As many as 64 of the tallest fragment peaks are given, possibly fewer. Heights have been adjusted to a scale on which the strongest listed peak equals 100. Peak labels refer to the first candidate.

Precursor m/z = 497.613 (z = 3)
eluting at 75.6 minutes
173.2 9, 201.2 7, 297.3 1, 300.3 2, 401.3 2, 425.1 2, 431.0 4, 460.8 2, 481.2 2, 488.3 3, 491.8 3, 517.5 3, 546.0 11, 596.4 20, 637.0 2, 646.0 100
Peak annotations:
517.5  y6^2+
546.0  y7^2+
596.4  y8^2+
646.0  y9^2+
431.0  y9^3+
201.2  b2
300.3  b3
401.3  b4
637.0  y9-H2O^2+
173.2  a2
491.8  prec-H2O^3+
Best match: TVVTGIEMFHK(tmt)
Est. probability: 0.99
Mods: a TMT 6/10/11-plex tag on K11 | Backbone bonds with an ion: 4 of 10 | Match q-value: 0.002 | Species: Mus musculus | Observed mass: 1489.817 Da

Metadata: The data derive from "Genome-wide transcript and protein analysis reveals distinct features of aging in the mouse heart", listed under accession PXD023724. Taxonomy: Mus musculus. The sample: strain: Diversity Outbred; material: heart; mixed in run: 10 mice of ages 6, 12 and 18 months, both sexes. Peptides were generated by digestion with trypsin. Acquisition details: instrument Orbitrap Fusion, fragmentation CID. Low-resolution MS/MS; allow 0.5 m/z on fragment masses.